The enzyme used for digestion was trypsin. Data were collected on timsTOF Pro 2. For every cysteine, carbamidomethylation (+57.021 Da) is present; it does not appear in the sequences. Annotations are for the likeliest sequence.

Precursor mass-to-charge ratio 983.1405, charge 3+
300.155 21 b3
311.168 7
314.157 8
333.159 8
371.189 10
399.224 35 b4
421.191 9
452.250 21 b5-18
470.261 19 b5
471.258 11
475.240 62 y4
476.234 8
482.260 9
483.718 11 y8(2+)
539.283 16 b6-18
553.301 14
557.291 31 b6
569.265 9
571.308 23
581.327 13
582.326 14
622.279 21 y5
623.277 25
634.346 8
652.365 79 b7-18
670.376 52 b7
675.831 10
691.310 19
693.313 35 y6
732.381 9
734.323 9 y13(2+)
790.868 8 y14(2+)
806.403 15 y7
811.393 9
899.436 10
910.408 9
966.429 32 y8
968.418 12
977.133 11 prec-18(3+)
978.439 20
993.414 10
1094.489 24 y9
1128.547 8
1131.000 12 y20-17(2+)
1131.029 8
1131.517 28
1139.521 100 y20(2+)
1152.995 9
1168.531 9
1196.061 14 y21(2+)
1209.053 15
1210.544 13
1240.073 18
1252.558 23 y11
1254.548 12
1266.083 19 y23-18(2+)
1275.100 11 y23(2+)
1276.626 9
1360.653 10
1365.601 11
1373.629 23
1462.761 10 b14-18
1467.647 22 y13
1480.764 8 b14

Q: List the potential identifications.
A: EVAVASLPQQDQTLSQGTQCLAM[Oxidation]GWGR (99%)

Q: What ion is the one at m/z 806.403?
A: Assignment for m/z 806.403: y7, i.e. the last 7 residues (LAMGWGR), charge 1+.